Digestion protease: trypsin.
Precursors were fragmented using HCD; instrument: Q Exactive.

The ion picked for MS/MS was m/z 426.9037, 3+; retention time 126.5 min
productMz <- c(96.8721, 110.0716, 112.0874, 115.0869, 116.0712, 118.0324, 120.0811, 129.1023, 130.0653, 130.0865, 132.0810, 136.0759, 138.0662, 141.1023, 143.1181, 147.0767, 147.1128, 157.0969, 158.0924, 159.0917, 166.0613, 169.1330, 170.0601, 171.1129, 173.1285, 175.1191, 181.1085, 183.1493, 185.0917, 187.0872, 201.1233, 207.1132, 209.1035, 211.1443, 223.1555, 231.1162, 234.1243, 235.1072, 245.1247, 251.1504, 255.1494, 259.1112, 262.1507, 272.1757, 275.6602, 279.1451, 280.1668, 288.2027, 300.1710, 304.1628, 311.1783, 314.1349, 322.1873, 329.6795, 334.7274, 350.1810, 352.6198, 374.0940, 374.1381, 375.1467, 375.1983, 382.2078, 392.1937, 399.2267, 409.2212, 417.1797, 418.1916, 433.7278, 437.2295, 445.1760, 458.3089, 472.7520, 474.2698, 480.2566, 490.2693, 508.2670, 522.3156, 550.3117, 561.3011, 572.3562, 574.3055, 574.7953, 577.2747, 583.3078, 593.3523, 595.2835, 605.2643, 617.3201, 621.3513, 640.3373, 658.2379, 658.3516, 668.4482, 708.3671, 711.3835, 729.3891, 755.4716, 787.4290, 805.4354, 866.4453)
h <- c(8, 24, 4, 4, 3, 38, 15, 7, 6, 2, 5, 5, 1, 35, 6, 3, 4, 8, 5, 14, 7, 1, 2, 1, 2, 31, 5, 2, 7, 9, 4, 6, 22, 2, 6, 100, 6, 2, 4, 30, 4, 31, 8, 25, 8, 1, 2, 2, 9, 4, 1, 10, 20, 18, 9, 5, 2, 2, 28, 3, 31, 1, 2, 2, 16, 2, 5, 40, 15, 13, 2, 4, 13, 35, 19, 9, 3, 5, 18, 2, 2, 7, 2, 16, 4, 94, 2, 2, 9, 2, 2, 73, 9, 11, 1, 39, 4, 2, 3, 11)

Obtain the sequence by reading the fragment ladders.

Precursor neutral mass is 1277.689 Da (m/z 426.9037, charge state 3+).

y series read C-terminus first; origin at water plus a proton (19.018):
y1 175.1191: +156.1013 = R
y2 304.1628: +129.0437 = E
y3 375.1983: +71.0355 = A
y4 474.2698: +99.0715 = V
y5 561.3011: +87.0313 = S
y6 658.3516: +97.0505 = P
y7 729.3891: +71.0375 = A
y8 866.4453: +137.0562 = H
From the last y ion to the whole peptide (MH+): 412.25 = an unread stretch

b series, N-terminal end first, starting from the mass of a proton (1.007):
b2 300.1710: +299.1637 = possibly L/I + W
b4 550.3117: +250.1407 = possibly H + L/I
b5 621.3513: +71.0396 = A
b7 805.4354: +184.0841 = possibly P + S

The complement of y 866.4453 lies 113.09 from b 300.1710: L/I

Together the steps give [299.1637]LHAPSVAER, with each open stretch written as its mass. Any L could be I.

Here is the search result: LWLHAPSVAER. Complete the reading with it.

LW weighs 299.163, for the gap of 299.1637.
Whole peptide: calculated 1277.688 Da, measured 1277.689.

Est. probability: 99%
Ion assignments: immonium H at 110.0716 | immonium R-NH3 at 112.0874 | y1-NH3 at 158.0924 | immonium W at 159.0917 | y1 at 175.1191 | a2 at 272.1757 | b4++ at 275.6602 | b2 at 300.1710 | y2 at 304.1628 | b5++ at 311.1783 | int LHA at 322.1873 | y6++ at 329.6795 | y3 at 375.1983 | y8++ at 433.7278 | int WLH at 437.2295 | y4 at 474.2698 | y9++ at 490.2693 | int WLHA at 508.2670 | a4 at 522.3156 | b4 at 550.3117 | y5 at 561.3011 | y10-H2O++ at 574.3055 | y10-NH3++ at 574.7953 | y10++ at 583.3078 | a5 at 593.3523 | b5 at 621.3513 | y6-H2O at 640.3373 | y6 at 658.3516 | y7-H2O at 711.3835 | y7 at 729.3891 | b7-H2O at 787.4290 | b7 at 805.4354 | y8 at 866.4453